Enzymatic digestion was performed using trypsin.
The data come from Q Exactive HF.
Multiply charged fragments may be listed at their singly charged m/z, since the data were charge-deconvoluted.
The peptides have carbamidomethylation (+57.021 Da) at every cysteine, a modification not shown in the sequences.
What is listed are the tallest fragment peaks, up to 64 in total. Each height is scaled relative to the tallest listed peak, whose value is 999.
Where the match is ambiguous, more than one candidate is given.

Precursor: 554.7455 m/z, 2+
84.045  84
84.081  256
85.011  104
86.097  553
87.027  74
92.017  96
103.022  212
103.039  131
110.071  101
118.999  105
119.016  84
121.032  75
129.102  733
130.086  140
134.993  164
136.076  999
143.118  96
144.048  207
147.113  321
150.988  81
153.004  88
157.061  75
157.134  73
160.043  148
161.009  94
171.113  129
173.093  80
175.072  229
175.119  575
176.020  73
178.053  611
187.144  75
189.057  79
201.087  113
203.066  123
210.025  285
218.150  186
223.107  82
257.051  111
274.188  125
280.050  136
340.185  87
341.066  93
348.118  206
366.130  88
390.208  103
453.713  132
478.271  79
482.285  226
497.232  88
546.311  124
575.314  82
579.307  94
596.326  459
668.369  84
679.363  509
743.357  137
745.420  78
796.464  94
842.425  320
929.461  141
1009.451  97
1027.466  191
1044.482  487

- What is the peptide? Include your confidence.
  * DSYM[Oxidation]NHGLR (prob. 0.99)

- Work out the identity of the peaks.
  86.097 [immonium L/I], 110.071 [immonium H], 136.076 [immonium Y], 175.072 [a2], 175.119 [y1], 203.066 [b2], 348.118 [b3-H2O], 366.130 [b3], 453.713 [y7++], 482.285 [y4], 497.232 [y8++], 579.307 [y5-NH3], 596.326 [y5], 679.363 [y6-CH4SO], 743.357 [y6], 842.425 [y7-CH4SO], 929.461 [y8-CH4SO]